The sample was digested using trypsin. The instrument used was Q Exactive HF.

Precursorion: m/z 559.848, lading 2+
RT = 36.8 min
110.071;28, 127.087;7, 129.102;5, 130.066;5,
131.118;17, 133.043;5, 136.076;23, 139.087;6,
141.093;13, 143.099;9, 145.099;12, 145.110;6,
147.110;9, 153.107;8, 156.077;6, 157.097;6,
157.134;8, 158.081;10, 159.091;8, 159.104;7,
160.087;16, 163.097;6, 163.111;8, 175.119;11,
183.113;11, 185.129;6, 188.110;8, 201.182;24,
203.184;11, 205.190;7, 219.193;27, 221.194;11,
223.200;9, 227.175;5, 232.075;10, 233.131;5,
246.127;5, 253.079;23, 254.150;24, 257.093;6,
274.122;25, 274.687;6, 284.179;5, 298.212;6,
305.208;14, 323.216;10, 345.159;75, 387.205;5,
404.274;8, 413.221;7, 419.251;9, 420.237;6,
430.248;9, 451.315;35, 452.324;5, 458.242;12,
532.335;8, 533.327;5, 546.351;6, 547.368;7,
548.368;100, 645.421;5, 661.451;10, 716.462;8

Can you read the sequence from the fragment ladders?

Converting the precursor at m/z 559.848 (2+) to neutral mass gives 1117.681 Da.

We read the y series from the C-terminus, starting from water plus a proton (19.018):
y1 451.315: +432.297 = K(+304.21)
y2 548.368: +97.053 = P
y3 661.451: +113.083 = L/I
Delta (MH+ - last y): 457.24 = a gap, left open

The b ladder begins at 1.007 (a proton) and is read from the N-terminus:
b2 274.122: +273.115 = a gap that fits C(+57.02) + L/I, or S + W (order open)
b3 345.159: +71.037 = A
b4 458.242: +113.083 = L/I
What is left from the last b ion to MH+ less water: 642.44 = a gap, left open

Partial sequence: [273.115 Da]ALLPK(itraq8). Any L could be I.

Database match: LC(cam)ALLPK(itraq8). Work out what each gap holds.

LC(cam) accounts for the 273.115 gap (calc. 273.115).
The whole peptide comes to 1117.684 Da, against 1117.681 measured.

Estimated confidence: 95%
Annotation: C(cam) immonium 133.043, a2 246.127, b2 274.122, int ALL 298.212, b3 345.159, a4 430.248, y1 451.315, b4 458.242, y2 548.368, y3 661.451